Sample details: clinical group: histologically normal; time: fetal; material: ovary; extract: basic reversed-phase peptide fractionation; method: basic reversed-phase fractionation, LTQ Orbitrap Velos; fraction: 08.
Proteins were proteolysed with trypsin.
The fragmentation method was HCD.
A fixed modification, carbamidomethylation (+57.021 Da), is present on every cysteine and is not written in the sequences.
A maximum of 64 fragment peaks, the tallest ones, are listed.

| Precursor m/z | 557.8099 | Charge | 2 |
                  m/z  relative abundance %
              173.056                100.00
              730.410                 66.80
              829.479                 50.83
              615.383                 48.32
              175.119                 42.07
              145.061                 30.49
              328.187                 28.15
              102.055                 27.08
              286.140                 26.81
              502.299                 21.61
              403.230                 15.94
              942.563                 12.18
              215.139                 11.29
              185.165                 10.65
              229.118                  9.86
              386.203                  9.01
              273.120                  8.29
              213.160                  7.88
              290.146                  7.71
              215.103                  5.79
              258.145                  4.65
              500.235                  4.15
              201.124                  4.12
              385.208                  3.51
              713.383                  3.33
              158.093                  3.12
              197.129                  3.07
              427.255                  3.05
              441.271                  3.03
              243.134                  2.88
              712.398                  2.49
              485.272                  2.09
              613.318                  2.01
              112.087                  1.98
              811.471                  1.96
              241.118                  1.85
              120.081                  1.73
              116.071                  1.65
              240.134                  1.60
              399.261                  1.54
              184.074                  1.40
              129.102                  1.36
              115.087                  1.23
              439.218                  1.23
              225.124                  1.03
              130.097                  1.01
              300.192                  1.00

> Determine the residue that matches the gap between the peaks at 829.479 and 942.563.
It works out to 113.084, which fits leucine or isoleucine (L/I) (residue mass 113.084).

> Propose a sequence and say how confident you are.
(carb)-EIVDLVLDR
Match confidence: 99%

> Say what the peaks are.
102.06 immonium E; 112.09 immonium R-NH3; 145.06 a1; 158.09 y1-NH3; 173.06 b1; 175.12 y1; 185.17 int(IV-CO); 201.12 int(DL-CO); 213.16 int(IV); 215.10 int(VD); 229.12 int(DL); 258.15 a2; 273.12 y2-NH3; 286.14 b2; 290.15 y2; 328.19 int(IVD); 385.21 b3; 386.20 y3-NH3; 403.23 y3; 427.26 int(VDLV); 441.27 int(IVDL); 485.27 y4-NH3; 500.24 b4; 502.30 y4; 613.32 b5; 615.38 y5; 713.38 y6-NH3; 730.41 y6; 811.47 y7-H2O; 829.48 y7; 942.56 y8

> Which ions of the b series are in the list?
b1, b2, b3, b4 and b5.

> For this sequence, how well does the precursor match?
Theory gives m/z 557.8088; the error is then +2.0 ppm.

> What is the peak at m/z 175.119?
That peak, m/z 175.119, is y1: the last residue (R), charge 1+.